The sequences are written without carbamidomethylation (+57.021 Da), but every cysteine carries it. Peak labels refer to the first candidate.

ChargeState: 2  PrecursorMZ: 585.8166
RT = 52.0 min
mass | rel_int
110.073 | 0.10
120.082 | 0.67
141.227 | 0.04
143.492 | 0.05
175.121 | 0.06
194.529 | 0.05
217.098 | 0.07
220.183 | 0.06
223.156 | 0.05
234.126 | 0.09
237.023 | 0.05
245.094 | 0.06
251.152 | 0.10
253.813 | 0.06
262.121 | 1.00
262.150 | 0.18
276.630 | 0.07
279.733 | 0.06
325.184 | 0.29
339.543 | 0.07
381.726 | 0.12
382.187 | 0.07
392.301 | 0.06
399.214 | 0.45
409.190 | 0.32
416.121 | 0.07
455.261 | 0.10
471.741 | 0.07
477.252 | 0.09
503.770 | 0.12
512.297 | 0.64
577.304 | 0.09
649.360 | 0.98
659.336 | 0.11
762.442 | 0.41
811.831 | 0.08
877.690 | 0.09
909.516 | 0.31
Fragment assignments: 110.073 [H immonium]; 120.082 [F immonium]; 175.121 [y1+]; 223.156 [int. LH-CO]; 234.126 [a2+]; 245.094 [b2-NH3+]; 251.152 [int. LH]; 262.121 [b2+]; 262.150 [y2+]; 325.184 [y5++]; 381.726 [y6++]; 382.187 [y3-NH3+]; 399.214 [y3+]; 409.190 [b3+]; 455.261 [y7++]; 503.770 [y8-NH3++]; 512.297 [y4+]; 577.304 [prec-NH3++]; 649.360 [y5+]; 659.336 [b5+]; 762.442 [y6+]; 909.516 [y7+]
First choice: FNFLHLHSR
How sure: high, 99%
Modifications: none | Calculated monoisotopic mass: 1169.6094 Da | Precursor mass error: +7.9 ppm | Explained intensity: 86% | Backbone bonds with an ion: 7 of 8 | Protein's organism: Homo sapiens | Observed mass: 1169.619 Da

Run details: The sample under study is from Homo sapiens. The fragmentation method was HCD.